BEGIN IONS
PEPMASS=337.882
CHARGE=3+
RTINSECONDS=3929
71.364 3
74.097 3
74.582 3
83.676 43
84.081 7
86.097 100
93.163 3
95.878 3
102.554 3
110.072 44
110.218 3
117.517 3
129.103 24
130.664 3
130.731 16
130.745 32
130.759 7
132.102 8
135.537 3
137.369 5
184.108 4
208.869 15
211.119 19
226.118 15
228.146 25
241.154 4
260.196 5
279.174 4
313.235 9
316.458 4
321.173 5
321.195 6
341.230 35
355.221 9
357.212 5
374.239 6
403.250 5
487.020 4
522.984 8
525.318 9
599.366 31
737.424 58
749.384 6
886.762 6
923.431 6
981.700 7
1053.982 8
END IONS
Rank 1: ARLPSLNKL
Probability correct: 99%
Runners-up: -
Mods: none
Elemental formula: C45H82N14O12
Share of listed intensity explained: 36%
Organism: Homo sapiens
Measured neutral mass: 1010.624 Da
Peak annotations: 132.102 is y(1) | 260.196 is y(2) | 374.239 is y(3) | 228.146 is b(2) | 341.230 is b(3) | 525.318 is b(5) | 357.212 is y(3)-NH3 | 211.119 is b(2)-NH3 | 313.235 is a(3) | 84.081 is Imm-K-NH3 | 86.097 is Imm-L/I

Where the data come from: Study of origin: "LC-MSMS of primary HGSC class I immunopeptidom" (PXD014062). This sample is of Homo sapiens origin. The sample: material: ovarian tumor tissue; clinical group: high-grade serous ovarian carcinoma; extract: MHC class I immunoprecipitated peptides (W6/32). No protease step here; the peptides were measured undigested. What were the spectra measured on? Q Exactive HF.